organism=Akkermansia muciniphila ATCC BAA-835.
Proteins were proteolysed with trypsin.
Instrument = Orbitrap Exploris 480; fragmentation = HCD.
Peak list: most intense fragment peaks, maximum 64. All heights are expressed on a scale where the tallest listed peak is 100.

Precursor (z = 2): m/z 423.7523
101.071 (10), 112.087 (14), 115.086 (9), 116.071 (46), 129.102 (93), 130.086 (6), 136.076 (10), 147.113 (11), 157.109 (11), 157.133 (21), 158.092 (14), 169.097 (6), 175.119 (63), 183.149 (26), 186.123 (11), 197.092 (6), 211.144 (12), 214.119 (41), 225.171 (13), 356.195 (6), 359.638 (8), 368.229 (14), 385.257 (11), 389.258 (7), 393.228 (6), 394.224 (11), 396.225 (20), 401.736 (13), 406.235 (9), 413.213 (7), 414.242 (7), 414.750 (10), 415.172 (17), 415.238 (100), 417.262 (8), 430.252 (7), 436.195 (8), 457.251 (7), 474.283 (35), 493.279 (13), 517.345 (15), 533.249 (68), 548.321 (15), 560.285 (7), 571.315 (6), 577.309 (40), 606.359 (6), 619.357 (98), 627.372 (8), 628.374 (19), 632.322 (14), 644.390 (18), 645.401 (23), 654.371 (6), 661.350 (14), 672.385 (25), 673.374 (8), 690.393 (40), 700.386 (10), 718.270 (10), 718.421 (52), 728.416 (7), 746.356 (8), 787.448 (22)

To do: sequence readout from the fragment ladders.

Precursor: m/z 423.7523; charge: 2+; neutral mass: 845.490 Da.

Reading from the C-terminal end, the y series starts at water plus a proton (19.018):
y1 175.119: +156.101 = R
y? 577.309: +402.190 = unidentified residues
y? 690.393: +113.084 = L/I
Subtracting the last y ion from MH+: 156.10 = R

b ions, from the N-terminus, starting at a proton (1.007):
b? 417.262: +416.255 = unidentified residues
b? 474.283: +57.021 = G
b? 672.385: +198.102 = a gap, perhaps P + T
Final b -> MH+ less water: 156.10 = R

Across the two ladders, b 417.262 to the complement of y 577.309: 147.07 = F

These steps get as far as RLFG[198.102]R, leaving the gaps open. Mass does not tell L from I, so L stands for either.

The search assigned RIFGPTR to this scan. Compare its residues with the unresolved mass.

The gap of 198.102 is PT, calculated 198.100.
Peptide mass: 845.487 Da (calculated).

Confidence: 0.98
Peak labels:
112.087 imm(R-17)
157.109 y1-18
158.092 y1-17
175.119 y1
356.195 y3-17
413.213 y4-17
414.750 p-18^2
415.238 p-17^2
417.262 b3
457.251 b4-17
474.283 b4
560.285 y5-17
577.309 y5
644.390 a6
654.371 b6-18
672.385 b6
673.374 y6-17
690.393 y6